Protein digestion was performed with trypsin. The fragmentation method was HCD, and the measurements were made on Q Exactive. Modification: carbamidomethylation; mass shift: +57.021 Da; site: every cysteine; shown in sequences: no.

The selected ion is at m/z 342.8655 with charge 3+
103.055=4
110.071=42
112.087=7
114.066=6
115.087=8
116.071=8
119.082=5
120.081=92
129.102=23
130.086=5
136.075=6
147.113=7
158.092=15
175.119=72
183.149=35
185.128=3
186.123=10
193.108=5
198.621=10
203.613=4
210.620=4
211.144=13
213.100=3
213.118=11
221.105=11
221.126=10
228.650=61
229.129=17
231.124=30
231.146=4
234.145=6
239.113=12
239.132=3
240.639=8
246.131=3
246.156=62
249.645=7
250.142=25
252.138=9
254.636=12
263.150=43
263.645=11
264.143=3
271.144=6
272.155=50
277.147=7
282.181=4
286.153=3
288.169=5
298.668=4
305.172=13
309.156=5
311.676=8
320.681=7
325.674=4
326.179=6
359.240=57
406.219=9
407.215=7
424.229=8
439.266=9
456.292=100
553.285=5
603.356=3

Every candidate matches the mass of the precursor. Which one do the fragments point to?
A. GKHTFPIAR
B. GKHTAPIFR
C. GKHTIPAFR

A (GKHTFPIAR). Matches among the b and y ions: 9 for A, 4 for B and 4 for C.

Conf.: very high
Peak assignments:
mz,ion
110.071,immonium H
112.087,immonium R-NH3
120.081,immonium F
158.092,y1-NH3
175.119,y1
183.149,internal PI-CO
185.128,internal IA
186.123,b2
203.613,b4-H2O++
211.144,internal PI
221.105,internal HT-H2O
228.650,y4++
229.129,y2-NH3
239.113,internal HT
246.156,y2
277.147,b5-H2O++
282.181,internal PIA
286.153,b5++
305.172,b3-H2O
325.674,b6-H2O++
359.240,y3
406.219,b4-H2O
424.229,b4
439.266,y4-NH3
456.292,y4
553.285,b5-H2O
603.356,y5